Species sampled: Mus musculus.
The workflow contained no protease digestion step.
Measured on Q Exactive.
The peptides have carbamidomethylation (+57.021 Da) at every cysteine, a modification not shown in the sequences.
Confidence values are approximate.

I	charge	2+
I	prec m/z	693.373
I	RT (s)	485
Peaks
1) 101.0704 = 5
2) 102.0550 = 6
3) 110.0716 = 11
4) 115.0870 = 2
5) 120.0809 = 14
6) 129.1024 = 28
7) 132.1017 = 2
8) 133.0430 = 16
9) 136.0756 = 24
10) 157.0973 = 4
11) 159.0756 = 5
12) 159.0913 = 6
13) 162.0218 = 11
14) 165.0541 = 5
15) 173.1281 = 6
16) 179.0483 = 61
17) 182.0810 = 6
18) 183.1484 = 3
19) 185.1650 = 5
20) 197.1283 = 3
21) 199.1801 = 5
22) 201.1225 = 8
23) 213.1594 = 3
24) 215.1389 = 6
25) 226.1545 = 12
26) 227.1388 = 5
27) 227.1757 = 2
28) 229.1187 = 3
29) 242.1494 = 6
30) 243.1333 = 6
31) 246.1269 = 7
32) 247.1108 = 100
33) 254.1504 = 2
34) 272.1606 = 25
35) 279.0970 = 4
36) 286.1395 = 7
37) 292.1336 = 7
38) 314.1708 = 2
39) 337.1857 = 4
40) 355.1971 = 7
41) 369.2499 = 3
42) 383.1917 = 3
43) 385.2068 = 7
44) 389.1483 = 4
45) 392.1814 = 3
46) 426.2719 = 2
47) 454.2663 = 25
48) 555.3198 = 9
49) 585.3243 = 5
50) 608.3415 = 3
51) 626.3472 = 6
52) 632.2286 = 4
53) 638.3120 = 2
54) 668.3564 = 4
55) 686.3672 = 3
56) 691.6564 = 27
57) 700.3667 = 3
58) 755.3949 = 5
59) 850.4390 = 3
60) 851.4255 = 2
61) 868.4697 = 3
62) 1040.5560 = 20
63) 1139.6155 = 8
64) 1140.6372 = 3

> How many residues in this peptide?
It contains 13 residues.

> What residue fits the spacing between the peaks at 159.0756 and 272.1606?
The separation is 113.0850, consistent with leucine or isoleucine (L/I) at residue mass 113.0841.

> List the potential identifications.
SAILEATPKEVPM 99%

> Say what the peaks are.
247.1108 y2
700.3667 y6
159.0756 b2
272.1606 b3
585.3243 b6
686.3672 b7
1040.5560 b10
1139.6155 b11
254.1504 b3-H2O
668.3564 b7-H2O
314.1708 internal-LEA
337.1857 internal-PKE-H2O
355.1971 internal-PKE
454.2663 internal-PKEV
102.0550 immonium E